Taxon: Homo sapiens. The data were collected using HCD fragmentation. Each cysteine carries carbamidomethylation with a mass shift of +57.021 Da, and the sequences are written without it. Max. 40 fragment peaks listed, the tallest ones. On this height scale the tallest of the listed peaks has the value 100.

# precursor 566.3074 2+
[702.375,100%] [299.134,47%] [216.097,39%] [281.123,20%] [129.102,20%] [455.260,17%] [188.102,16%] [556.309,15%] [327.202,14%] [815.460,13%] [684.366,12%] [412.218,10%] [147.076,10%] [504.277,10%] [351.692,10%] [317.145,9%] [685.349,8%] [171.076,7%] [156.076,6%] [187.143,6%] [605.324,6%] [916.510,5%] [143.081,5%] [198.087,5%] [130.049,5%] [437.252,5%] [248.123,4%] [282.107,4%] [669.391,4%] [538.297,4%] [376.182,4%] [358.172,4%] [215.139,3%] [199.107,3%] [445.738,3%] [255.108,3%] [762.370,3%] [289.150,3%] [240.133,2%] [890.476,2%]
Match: NTTIPTKQTQ (very likely, 90%)
PTMs: none
Formula: C47H82N14O18
Cleavages seen: 8 of 9
Neutral mass: 1130.600 Da
Stretches of unproven order: N1-T2
Peaks accounted for:
[702.375,100%](y6+) [299.134,47%](b3-H2O+) [216.097,39%](b2+) [281.123,20%](?) [129.102,20%](?) [455.260,17%](int(PTKQ)) [188.102,16%](a2+) [556.309,15%](int(PTKQT)) [327.202,14%](int(PTK)) [815.460,13%](y7+) [684.366,12%](y6-H2O+) [412.218,10%](b4-H2O+) [147.076,10%](y1+) [504.277,10%](y4+) [351.692,10%](y6++) [317.145,9%](b3+) [685.349,8%](y6-NH3+) [171.076,7%](?) [156.076,6%](?) [187.143,6%](int(TI-CO)) [605.324,6%](y5+) [916.510,5%](y8+) [143.081,5%](?) [198.087,5%](b2-H2O+) [130.049,5%](y1-NH3+) [437.252,5%](?) [248.123,4%](y2+) [282.107,4%](?) [669.391,4%](?) [538.297,4%](?) [376.182,4%](y3+) [358.172,4%](y3-H2O+) [215.139,3%](int(TI)) [199.107,3%](int(PT)) [445.738,3%](?) [255.108,3%](?) [762.370,3%](?) [289.150,3%](a3+) [240.133,2%](?) [890.476,2%](?)